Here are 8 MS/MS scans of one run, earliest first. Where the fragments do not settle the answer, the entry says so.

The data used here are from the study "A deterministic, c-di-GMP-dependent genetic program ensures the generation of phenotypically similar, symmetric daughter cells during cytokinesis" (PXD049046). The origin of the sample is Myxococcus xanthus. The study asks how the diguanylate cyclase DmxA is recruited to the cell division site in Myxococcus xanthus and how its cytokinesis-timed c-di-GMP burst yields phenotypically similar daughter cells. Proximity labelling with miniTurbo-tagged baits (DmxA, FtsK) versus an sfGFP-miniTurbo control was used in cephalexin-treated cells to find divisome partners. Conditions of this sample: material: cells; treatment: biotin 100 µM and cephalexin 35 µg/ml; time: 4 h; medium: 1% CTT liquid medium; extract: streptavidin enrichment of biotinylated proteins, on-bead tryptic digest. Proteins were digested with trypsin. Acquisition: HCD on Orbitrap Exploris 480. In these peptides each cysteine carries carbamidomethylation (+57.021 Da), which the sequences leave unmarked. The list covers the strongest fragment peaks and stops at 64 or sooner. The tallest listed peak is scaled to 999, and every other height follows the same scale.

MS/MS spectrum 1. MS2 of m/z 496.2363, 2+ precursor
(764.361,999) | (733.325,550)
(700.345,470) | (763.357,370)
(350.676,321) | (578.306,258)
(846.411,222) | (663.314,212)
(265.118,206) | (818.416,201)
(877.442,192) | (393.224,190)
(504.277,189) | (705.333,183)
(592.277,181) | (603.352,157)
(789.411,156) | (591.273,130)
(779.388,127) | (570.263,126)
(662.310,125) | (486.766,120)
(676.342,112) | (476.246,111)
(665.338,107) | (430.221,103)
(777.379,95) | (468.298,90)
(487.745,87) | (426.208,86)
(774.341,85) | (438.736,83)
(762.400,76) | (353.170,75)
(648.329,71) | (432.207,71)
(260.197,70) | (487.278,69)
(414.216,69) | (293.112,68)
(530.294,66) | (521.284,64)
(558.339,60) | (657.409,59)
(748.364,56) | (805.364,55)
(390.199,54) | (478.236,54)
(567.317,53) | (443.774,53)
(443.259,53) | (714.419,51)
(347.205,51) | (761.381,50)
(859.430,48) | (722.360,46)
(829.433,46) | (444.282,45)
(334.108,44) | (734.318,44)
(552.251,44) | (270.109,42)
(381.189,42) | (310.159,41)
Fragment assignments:
y4	504.277
y5	603.352
y7	789.411
y8-NH3	859.430
Peptide: DSGEVSLER (0.70); alternatively another sequence or form (0.30)

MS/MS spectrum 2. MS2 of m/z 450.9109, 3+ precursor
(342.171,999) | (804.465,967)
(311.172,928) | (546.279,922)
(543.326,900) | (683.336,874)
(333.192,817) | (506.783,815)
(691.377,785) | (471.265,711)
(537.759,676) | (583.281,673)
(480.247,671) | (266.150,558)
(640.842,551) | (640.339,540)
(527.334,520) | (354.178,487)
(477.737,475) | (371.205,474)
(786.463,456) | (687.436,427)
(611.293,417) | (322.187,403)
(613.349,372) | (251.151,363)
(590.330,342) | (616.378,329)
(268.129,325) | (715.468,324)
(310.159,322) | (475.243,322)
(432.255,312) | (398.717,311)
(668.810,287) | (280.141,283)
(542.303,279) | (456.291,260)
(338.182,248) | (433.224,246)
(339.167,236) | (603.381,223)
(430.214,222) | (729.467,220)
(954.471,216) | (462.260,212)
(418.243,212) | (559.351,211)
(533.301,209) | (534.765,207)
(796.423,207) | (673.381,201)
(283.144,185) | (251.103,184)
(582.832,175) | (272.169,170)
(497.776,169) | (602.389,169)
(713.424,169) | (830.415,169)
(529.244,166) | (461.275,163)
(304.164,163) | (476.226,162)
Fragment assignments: none
Peptide: none found

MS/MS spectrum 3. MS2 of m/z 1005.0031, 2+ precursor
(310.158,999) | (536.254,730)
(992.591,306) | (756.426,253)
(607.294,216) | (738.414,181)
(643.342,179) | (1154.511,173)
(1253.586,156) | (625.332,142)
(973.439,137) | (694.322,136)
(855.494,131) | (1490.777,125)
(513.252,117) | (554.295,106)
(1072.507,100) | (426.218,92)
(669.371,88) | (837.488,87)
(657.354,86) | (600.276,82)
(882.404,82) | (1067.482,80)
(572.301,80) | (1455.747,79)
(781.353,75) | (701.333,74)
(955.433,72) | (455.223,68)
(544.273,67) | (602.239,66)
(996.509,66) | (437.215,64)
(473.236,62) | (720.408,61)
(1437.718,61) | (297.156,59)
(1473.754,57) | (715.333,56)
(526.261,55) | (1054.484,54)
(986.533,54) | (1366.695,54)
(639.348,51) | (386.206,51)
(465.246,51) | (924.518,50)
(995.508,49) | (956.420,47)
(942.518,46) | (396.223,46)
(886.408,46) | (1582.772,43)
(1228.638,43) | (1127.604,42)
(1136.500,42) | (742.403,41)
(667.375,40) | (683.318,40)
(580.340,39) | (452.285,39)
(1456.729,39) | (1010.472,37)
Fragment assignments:
y2	536.254
y3	607.294
y4	694.322
y5	781.353
y6	882.404
y7	1010.472
y8	1067.482
y9	1154.511
y10	1253.586
y12	1437.718
b5	386.206
b6	473.236
b7	572.301
b8	643.342
b9	756.426
b10	855.494
b11	942.518
b13	1127.604
b14	1228.638
b17	1473.754
y9-H2O	1136.500
b4-H2O	297.156
b6-H2O	455.223
b7-H2O	554.295
b8-H2O	625.332
b9-H2O	738.414
b10-H2O	837.488
b11-H2O	924.518
b17-H2O	1455.747
b17-NH3	1456.729
internal AK(bio)	426.218
internal SAK(bio)	513.252
Peptide: VGASASVAIVSGQTSSAK(bio)Y (0.90)
Error: -0.9 ppm

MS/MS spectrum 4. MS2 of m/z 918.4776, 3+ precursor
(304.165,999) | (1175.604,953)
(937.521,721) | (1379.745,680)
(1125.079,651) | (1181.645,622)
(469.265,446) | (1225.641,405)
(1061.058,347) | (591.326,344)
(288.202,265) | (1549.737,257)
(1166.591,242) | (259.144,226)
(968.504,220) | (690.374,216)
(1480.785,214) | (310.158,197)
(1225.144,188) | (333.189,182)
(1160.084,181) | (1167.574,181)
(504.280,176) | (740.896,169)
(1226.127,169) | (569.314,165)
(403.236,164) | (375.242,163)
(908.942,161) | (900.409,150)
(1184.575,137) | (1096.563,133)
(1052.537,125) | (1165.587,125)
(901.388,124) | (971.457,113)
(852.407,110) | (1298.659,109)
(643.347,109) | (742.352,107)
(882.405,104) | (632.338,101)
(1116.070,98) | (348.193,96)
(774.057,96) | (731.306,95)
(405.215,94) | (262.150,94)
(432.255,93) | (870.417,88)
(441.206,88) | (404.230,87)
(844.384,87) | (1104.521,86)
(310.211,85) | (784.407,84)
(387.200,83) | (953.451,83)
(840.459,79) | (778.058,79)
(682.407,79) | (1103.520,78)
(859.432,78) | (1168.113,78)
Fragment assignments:
y2	262.150
y3	333.189
y4	432.255
y5	569.314
y6	682.407
y8	840.459
y9	937.521
y9++	469.265
y11	1181.645
y11++	591.326
y13	1379.745
y13++	690.374
y14	1480.785
y14++	740.896
y16++	968.504
y18++	1061.058
y19++	1096.563
y20++	1125.079
y21++	1175.604
y22++	1225.144
y23++	1298.659
b3	304.165
b4	403.236
b5	504.280
b7	632.338
y18-NH3++	1052.537
y20-H2O++	1116.070
y21-H2O++	1166.591
internal FVT	348.193
internal FVTG	405.215
y22++ isotope	1225.641
Peptide: GVFVTGAGQTK(bio)TPTPFPSALHVASR as its M+1 isotope (0.90)

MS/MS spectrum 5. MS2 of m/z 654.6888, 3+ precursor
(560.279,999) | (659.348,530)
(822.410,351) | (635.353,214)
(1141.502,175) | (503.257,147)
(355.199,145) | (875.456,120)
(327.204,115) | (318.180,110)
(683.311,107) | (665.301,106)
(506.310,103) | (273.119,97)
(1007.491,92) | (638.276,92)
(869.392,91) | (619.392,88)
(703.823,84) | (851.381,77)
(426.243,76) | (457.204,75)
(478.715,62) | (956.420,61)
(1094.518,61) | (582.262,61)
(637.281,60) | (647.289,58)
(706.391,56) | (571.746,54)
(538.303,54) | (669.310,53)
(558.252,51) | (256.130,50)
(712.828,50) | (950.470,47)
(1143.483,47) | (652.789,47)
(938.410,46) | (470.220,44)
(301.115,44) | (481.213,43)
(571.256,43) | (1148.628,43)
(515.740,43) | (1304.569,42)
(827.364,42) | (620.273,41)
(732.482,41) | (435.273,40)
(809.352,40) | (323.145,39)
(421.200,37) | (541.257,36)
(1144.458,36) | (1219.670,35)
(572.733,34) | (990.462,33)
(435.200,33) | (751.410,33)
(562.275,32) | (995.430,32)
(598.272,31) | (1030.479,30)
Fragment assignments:
y3	435.273
y4	506.310
y5	619.392
y6	732.482
y10	1148.628
y11	1219.670
y16++	875.456
Peptide: LVTDADKASEEALLAFIR (0.90)
Error: -1.2 ppm

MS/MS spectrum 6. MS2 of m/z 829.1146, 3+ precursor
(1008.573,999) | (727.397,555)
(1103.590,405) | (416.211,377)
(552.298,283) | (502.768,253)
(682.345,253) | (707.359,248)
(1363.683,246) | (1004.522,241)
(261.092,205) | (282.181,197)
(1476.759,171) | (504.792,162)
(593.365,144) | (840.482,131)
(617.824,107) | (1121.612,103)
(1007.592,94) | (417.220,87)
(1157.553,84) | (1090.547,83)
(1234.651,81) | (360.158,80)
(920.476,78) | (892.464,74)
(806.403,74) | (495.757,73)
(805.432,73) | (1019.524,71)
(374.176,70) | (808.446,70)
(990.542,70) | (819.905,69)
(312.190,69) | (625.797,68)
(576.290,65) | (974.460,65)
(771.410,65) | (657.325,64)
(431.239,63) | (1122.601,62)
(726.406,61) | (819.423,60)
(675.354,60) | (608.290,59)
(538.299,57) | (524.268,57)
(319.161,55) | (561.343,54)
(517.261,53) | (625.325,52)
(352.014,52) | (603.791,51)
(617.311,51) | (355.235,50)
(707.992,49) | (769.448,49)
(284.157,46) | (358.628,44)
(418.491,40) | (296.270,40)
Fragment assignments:
y3	319.161
y4	416.211
y5	517.261
y7	727.397
y8	840.482
y10	1008.573
y10++	504.792
b5	608.290
b6	707.359
b9	1004.522
b9++	502.768
b10	1103.590
b10++	552.298
b11	1234.651
b11++	617.824
b12	1363.683
b12++	682.345
b13	1476.759
y10-H2O	990.542
a3	312.190
internal ME	261.092
internal LPA	282.181
internal VME	360.158
internal MEL	374.176
internal PLTPN(deam)	524.268
internal PALPLT	593.365
internal PSLVME	657.325
Peptide: LPEHMVPSLVMELPALPLTPN(deam)GK as its M+1 isotope (0.90)

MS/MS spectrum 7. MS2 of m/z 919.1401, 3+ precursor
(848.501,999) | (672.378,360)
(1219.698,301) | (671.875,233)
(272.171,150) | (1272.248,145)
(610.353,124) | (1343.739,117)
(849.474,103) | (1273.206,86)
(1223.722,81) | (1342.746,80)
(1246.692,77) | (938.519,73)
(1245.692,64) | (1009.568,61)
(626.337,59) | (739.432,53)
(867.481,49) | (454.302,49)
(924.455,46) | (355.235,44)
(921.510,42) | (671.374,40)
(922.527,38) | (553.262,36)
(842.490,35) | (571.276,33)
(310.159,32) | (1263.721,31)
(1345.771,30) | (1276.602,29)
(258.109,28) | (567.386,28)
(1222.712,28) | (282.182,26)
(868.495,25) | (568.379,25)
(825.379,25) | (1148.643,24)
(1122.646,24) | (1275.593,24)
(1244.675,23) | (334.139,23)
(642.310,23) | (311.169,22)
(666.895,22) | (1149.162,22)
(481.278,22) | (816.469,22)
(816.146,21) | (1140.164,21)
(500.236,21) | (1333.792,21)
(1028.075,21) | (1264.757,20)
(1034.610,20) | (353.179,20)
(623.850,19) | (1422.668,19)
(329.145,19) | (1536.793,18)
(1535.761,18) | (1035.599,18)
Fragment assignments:
y2	272.171
y3	626.337
y4	739.432
y5	867.481
y6	938.519
y7	1009.568
y8	1122.646
y9	1219.698
y9++	610.353
y10++	666.895
b4	500.236
b5	571.276
b6	642.310
b13	1275.593
b14	1422.668
b15	1535.761
y6-NH3	921.510
b3-H2O	353.179
b5-H2O	553.262
b9-H2O	825.379
b10-H2O	924.455
internal PLA	282.182
internal QEA	329.145
internal FEG	334.139
internal PLAAQ	481.278
b13 isotope	1276.602
Peptide: EIQEAAGGSVFEGFLPLAAQLK(bio)PR as its M+1 isotope (0.90)

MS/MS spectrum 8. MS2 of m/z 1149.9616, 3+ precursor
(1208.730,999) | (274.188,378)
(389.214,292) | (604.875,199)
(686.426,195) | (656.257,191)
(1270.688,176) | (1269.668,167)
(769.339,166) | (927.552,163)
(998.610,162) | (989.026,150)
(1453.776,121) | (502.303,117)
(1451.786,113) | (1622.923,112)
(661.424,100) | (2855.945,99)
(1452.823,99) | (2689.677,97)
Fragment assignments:
y2	274.188
y3	389.214
y4	502.303
y6	686.426
y8	927.552
y9	998.610
y11	1208.730
y11++	604.875
y12++	661.424
y15	1622.923
y19++	989.026
b12	1269.668
b14-H2O	1451.786
Peptide: LFPTIGAQVENVTVGPAEGEDLPLAQLALIDVR as its M+2 isotope (0.90)